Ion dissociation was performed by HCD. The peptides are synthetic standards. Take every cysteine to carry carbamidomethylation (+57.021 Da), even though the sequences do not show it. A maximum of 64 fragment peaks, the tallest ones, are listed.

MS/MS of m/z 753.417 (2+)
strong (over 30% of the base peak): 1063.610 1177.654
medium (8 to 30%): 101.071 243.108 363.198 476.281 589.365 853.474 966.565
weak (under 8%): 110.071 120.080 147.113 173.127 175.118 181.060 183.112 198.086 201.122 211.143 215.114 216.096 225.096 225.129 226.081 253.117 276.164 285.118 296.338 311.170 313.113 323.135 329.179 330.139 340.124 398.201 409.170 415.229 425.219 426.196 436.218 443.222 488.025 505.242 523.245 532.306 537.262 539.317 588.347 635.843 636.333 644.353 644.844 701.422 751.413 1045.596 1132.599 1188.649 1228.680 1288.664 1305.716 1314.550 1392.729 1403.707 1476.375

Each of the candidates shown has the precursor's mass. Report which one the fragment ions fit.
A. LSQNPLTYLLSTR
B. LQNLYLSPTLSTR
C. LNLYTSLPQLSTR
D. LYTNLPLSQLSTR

A (LSQNPLTYLLSTR).

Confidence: very strong, 99%
Peak identities:
* 175.118 = y1
* 276.164 = y2
* 363.198 = y3
* 476.281 = y4
* 589.365 = y5
* 853.474 = y7
* 966.565 = y8
* 1063.610 = y9
* 532.306 = y9^2
* 1177.654 = y10
* 1305.716 = y11
* 1392.729 = y12
* 201.122 = b2
* 329.179 = b3
* 443.222 = b4
* 1045.596 = y9-H2O
* 1288.664 = y11-NH3
* 644.353 = y11-H2O^2
* 644.844 = y11-NH3^2
* 183.112 = b2-H2O
* 311.170 = b3-H2O
* 425.219 = b4-H2O
* 426.196 = b4-NH3
* 523.245 = b5-NH3
* 636.333 = b6-NH3
* 173.127 = a2
* 415.229 = a4
* 198.086 = int SQ-H2O
* 211.143 = int PL
* 215.114 = int QN-CO
* 216.096 = int SQ
* 243.108 = int QN
* 330.139 = int SQN
* 701.422 = int PLTYLL
* 101.071 = immonium Q